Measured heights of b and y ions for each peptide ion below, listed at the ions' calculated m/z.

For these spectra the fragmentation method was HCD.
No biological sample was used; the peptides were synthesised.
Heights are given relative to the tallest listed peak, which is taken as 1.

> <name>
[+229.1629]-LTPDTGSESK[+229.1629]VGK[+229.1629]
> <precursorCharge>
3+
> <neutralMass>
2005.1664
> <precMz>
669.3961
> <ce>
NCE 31
idx,mass/charge,rel. int.,Annotation
1,343.25,0.35,b1
2,376.28,0.08,y1
3,433.30,0.20,y2
4,444.30,0.43,b2
5,445.32,0.11,y4++
6,488.83,0.39,y5++
7,532.37,0.13,y3
8,553.35,0.03,y6++
9,596.87,0.02,y7++
10,625.38,0.10,y8++
11,656.38,0.41,b4
12,675.90,0.85,y9++
13,733.42,0.06,y10++
14,737.91,0.19,b10++
15,757.43,0.04,b5
16,781.94,1.00,y11++
17,787.45,0.18,b11++
18,814.45,0.03,b6
19,815.96,0.08,b12++
20,832.47,0.62,y12++
21,901.48,0.02,b7
22,1030.53,0.11,b8
23,1562.88,0.02,y11
$$$$

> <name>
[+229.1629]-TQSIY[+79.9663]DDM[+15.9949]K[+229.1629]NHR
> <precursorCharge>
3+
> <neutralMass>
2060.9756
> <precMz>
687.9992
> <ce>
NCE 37
idx,mass/charge,rel. int.,Annotation
1,175.12,1.00,y1
2,312.18,0.22,y2
3,331.22,0.23,b1
4,392.24,0.17,y4++
5,426.22,0.13,y3
6,459.28,0.28,b2
7,465.76,0.43,y5++
8,523.27,0.34,y6++
9,546.31,0.17,b3
10,659.39,0.19,b4
11,875.91,0.08,b10++
12,902.42,0.06,b5
13,944.44,0.12,b11++
14,1017.45,0.26,b6
15,1132.48,0.31,b7
$$$$

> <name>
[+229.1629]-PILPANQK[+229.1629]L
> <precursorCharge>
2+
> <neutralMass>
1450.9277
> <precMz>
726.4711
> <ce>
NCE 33
idx,mass/charge,rel. int.,Annotation
1,327.22,0.02,b1
2,440.31,0.52,b2
3,489.36,0.08,y2
4,506.82,0.01,y7++
5,553.39,0.94,b3
6,617.42,0.04,y3
7,660.92,0.29,b8++
8,721.48,0.04,b5
9,731.46,0.06,y4
10,802.50,0.05,y5
11,835.52,0.05,b6
12,899.55,1.00,y6
13,963.58,0.04,b7
14,1012.64,0.23,y7
15,1125.72,0.04,y8
$$$$

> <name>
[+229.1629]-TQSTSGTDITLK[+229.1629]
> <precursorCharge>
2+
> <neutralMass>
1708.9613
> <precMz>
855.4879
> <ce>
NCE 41
idx,mass/charge,rel. int.,Annotation
1,331.22,0.63,b1
2,376.28,1.00,y1
3,459.28,0.53,b2
4,460.29,0.09,y6++
5,489.36,0.45,y2
6,546.31,0.37,b3
7,590.41,0.46,y3
8,647.36,0.27,b4
9,703.49,0.43,y4
10,734.39,0.19,b5
11,791.41,0.13,b6
12,818.52,0.10,y5
13,892.46,0.10,b7
14,919.57,0.04,y6
15,976.59,0.08,y7
16,1007.48,0.91,b8
17,1063.62,0.09,y8
18,1120.57,0.13,b9
19,1164.67,0.05,y9
20,1221.62,0.09,b10
21,1251.70,0.06,y10
22,1334.70,0.02,b11
23,1379.76,0.01,y11
$$$$

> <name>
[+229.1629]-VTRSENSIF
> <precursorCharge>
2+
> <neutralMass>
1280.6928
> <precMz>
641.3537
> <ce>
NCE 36
idx,mass/charge,rel. int.,Annotation
1,166.09,0.19,y1
2,279.17,0.07,y2
3,329.24,0.10,b1
4,337.21,0.03,b4++
5,401.73,0.24,b5++
6,430.29,0.03,b2
7,458.76,0.25,b6++
8,502.27,1.00,b7++
9,558.81,0.40,b8++
10,586.39,0.02,b3
11,802.46,0.06,b5
12,852.42,0.04,y7
13,916.50,0.09,b6
14,953.47,0.19,y8
15,1003.54,0.23,b7
16,1116.62,0.03,b8
$$$$

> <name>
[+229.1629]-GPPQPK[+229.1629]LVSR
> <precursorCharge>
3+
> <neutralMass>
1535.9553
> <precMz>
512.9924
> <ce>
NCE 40
idx,mass/charge,rel. int.,Annotation
1,175.12,0.75,y1
2,262.15,0.14,y2
3,287.19,1.00,b1
4,361.22,0.10,y3
5,384.24,0.50,b2
6,464.81,0.30,y6++
7,474.30,0.14,y4
8,481.30,0.02,b3
9,528.84,0.06,y7++
10,532.34,0.55,b6++
11,577.37,0.37,y8++
12,588.88,0.38,b7++
13,609.36,0.52,b4
14,625.89,0.77,y9++
15,638.41,0.20,b8++
16,681.93,0.39,b9++
17,831.56,0.03,y5
18,928.61,0.43,y6
19,1056.67,0.08,y7
20,1153.73,0.33,y8
$$$$

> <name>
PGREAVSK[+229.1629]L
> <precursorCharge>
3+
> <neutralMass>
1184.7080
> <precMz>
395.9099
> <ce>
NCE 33
idx,mass/charge,rel. int.,Annotation
1,132.10,0.22,y1
2,156.09,0.01,b3++
3,220.62,0.13,b4++
4,256.13,0.50,b5++
5,305.67,0.14,b6++
6,311.18,0.06,b3
7,349.19,0.12,b7++
8,440.23,0.11,b4
9,489.36,0.53,y2
10,511.26,0.80,b5
11,516.32,0.02,y7++
12,527.81,0.44,b8++
13,544.83,0.58,y8++
14,576.39,1.00,y3
15,610.33,0.19,b6
16,675.46,0.05,y4
17,697.36,0.02,b7
18,746.50,0.01,y5
$$$$

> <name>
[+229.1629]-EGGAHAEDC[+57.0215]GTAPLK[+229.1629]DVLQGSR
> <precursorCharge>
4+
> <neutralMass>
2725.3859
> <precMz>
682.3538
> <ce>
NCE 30
idx,mass/charge,rel. int.,Annotation
1,175.12,0.11,y1
2,341.18,1.00,b5++
3,376.70,0.44,b6++
4,441.22,0.44,b7++
5,498.73,0.56,b8++
6,544.29,0.44,b4
7,578.75,0.22,b9++
8,659.38,0.22,y6
9,671.41,0.67,y10++
10,681.35,0.22,b5
11,706.92,0.33,y11++
12,757.45,0.22,y12++
13,785.96,0.56,y13++
14,865.97,0.67,y14++
15,923.49,0.67,y15++
16,988.01,0.56,y16++
17,1023.53,0.44,y17++
$$$$

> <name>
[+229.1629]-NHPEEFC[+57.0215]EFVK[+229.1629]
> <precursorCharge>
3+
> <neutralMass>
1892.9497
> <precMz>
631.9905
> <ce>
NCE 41
idx,mass/charge,rel. int.,Annotation
1,241.14,0.06,b2++
2,289.67,0.02,b3++
3,344.21,0.45,b1
4,354.19,0.37,b4++
5,376.28,0.56,y1
6,418.71,0.32,b5++
7,475.34,0.35,y2
8,481.27,1.00,b2
9,492.24,0.07,b6++
10,572.26,0.02,b7++
11,578.32,0.02,b3
12,622.41,0.24,y3
13,707.37,0.08,b4
14,751.46,0.13,y4
15,836.41,0.10,b5
16,911.49,0.07,y5
17,983.48,0.03,b6
18,1058.55,0.02,y6
19,1187.60,0.01,y7
$$$$

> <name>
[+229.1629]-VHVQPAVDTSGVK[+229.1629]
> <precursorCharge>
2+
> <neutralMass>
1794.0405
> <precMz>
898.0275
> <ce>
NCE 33
idx,mass/charge,rel. int.,Annotation
1,329.24,0.53,b1
2,376.28,0.59,y1
3,466.30,0.64,b2
4,532.37,0.06,y3
5,565.37,0.53,b3
6,693.42,0.65,b4
7,720.45,0.37,y5
8,835.47,0.22,y6
9,1005.58,0.07,y8
10,1075.61,0.10,b8
11,1102.63,1.00,y9
12,1230.69,0.26,y10
13,1329.76,0.22,y11
14,1466.82,0.20,y12
$$$$

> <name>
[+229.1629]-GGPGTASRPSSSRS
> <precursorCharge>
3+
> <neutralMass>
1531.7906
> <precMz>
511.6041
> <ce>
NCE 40
idx,mass/charge,rel. int.,Annotation
1,106.05,0.05,y1
2,262.15,0.03,y2
3,287.19,0.07,b1
4,310.65,0.12,y6++
5,344.21,0.28,b2
6,349.18,0.05,y3
7,388.70,0.04,y7++
8,432.22,0.03,y8++
9,436.22,0.08,y4
10,457.26,0.33,b8++
11,498.29,0.40,b4
12,523.25,0.15,y5
13,549.30,0.04,b10++
14,592.81,0.13,b11++
15,595.30,0.06,y12++
16,599.34,0.42,b5
17,620.30,1.00,y6
18,623.81,0.09,y13++
19,636.33,0.23,b12++
20,670.37,0.21,b6
21,757.40,0.12,b7
$$$$

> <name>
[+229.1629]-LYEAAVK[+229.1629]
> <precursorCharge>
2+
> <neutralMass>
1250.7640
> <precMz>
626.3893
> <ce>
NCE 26
idx,mass/charge,rel. int.,Annotation
1,343.25,0.80,b1
2,376.28,0.62,y1
3,475.34,0.35,y2
4,506.32,0.44,b2
5,546.38,0.40,y3
6,617.42,0.49,y4
7,635.36,0.56,b3
8,706.40,0.20,b4
9,746.46,0.40,y5
10,777.43,0.21,b5
11,876.50,0.53,b6
12,909.52,1.00,y6
$$$$

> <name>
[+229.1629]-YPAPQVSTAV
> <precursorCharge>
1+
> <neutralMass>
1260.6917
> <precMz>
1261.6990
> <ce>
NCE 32
idx,mass/charge,rel. int.,Annotation
1,393.23,1.00,b1
2,476.27,0.04,y5
3,490.29,0.25,b2
4,561.32,0.94,b3
5,658.38,0.03,b4
6,701.38,0.43,y7
7,786.43,0.46,b5
8,869.47,0.42,y9
9,885.50,0.35,b6
10,972.54,0.16,b7
11,1073.58,0.16,b8
12,1144.62,0.09,b9
$$$$

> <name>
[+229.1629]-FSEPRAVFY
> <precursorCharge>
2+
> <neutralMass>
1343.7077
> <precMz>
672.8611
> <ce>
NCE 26
idx,mass/charge,rel. int.,Annotation
1,182.08,0.02,y1
2,329.15,0.11,y2
3,377.24,0.09,b1
4,423.74,0.10,b5++
5,459.26,0.04,b6++
6,464.27,0.05,b2
7,508.79,0.09,b7++
8,582.32,0.24,b8++
9,593.31,1.00,b3
10,752.41,0.96,y6
11,881.45,0.01,y7
12,968.48,0.09,y8
13,1016.57,0.01,b7
$$$$